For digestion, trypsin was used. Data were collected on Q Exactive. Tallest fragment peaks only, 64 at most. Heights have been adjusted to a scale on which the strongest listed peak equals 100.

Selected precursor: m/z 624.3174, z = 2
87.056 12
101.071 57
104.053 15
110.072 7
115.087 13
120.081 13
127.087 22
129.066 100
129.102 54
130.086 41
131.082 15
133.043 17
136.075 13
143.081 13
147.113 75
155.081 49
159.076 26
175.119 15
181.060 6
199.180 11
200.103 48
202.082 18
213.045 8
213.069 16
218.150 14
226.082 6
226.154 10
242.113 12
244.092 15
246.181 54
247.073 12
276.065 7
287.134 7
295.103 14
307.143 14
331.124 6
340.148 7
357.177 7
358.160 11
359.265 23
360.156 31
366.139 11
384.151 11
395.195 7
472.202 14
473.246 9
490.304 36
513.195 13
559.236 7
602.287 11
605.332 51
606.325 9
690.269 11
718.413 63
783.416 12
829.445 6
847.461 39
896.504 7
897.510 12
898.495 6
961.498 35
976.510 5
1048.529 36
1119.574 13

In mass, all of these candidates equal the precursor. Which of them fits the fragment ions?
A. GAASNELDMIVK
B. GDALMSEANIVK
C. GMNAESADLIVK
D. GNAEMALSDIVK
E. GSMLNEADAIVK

Candidate A.

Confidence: high
Annotated peaks: Imm-N (87.06); a2 (101.07); Imm-M (104.05); internal-AA-CO (115.09); b2 (129.07); y1-H2O (129.10); y1-NH3 (130.09); internal-AS-CO (131.08); internal-AA (143.08); y1 (147.11); internal-AS (159.08); b3 (200.10); internal-SN (202.08); internal-NE-H2O (226.08); internal-NE (244.09); y2 (246.18); internal-DM (247.07); b4 (287.13); internal-SNE (331.12); internal-ELD-H2O (340.15); internal-NEL (357.18); internal-ELD (358.16); y3 (359.27); internal-LDM (360.16); b5-NH3 (384.15); internal-NELD (472.20); internal-LDMI (473.25); y4 (490.30); b6-NH3 (513.20); y5 (605.33); y6 (718.41); y7-H2O (829.45); y7 (847.46); y8 (961.50); y9 (1048.53); y10 (1119.57)